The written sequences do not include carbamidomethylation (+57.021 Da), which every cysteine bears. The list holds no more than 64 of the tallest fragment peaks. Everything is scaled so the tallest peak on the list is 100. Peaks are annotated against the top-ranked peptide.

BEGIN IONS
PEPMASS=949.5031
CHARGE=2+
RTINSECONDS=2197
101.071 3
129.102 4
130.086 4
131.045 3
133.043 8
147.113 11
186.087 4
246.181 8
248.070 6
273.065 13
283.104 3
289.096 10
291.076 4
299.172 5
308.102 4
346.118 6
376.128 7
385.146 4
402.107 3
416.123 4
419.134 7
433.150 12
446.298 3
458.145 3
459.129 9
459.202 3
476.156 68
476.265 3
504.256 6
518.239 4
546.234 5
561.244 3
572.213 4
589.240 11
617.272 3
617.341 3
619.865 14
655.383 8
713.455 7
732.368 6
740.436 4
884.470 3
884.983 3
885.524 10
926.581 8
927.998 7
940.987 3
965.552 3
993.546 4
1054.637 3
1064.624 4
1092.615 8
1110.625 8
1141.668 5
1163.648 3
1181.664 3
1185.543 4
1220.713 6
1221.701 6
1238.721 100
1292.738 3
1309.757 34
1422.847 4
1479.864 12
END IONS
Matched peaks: [(1238.721, "y12+"), (476.156, "b4+"), (1309.757, "y13+"), (619.865, "y12++"), (273.065, "b2-H2O+"), (1479.864, "y15+"), (589.240, "b5+"), (147.113, "y1+"), (289.096, "internal CQ"), (459.129, "b4-NH3+"), (926.581, "y9+"), (655.383, "y13++"), (133.043, "imm(C(cam))"), (246.181, "y2+"), (713.455, "y7+"), (419.134, "b3+"), (346.118, "internal CQG"), (1221.701, "y12-NH3+"), (1220.713, "y12-H2O+"), (1141.668, "y11+"), (299.172, "internal QGL"), (740.436, "y15++"), (1185.543, "b11+"), (1422.847, "y14+"), (129.102, "y1-H2O+"), (291.076, "b2+"), (130.086, "y1-NH3+"), (572.213, "b5-NH3+"), (186.087, "internal QG"), (940.987, "precursor-NH3++"), (561.244, "a5+"), (1054.637, "y10+"), (1292.738, "y13-NH3+"), (131.045, "b1+"), (446.298, "y4+"), (458.145, "b4-H2O+"), (459.202, "internal CQGL"), (101.071, "imm(Q)"), (402.107, "b3-NH3+")]
Shortlist:
1. (carb)-SCQGLAPSQGRPGLSLVK | firm
Mods: carbamylation on the N-terminus | Elemental formula: C79H136N26O26S | Calculated monoisotopic mass: 1896.9840 Da | Matched intensity: 77% | Bond coverage: 13 of 17 | From protein: Collagen alpha-1(VI) chain (COL6A1, P12109) | Observed mass: 1896.992 Da

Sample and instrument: The sample was taken from Homo sapiens. Experimental condition: clinical group: histologically normal; time: adult; material: lung; extract: basic reversed-phase peptide fractionation; method: basic reversed-phase fractionation, LTQ Orbitrap Velos; fraction: 22. The spectra were recorded with HCD fragmentation.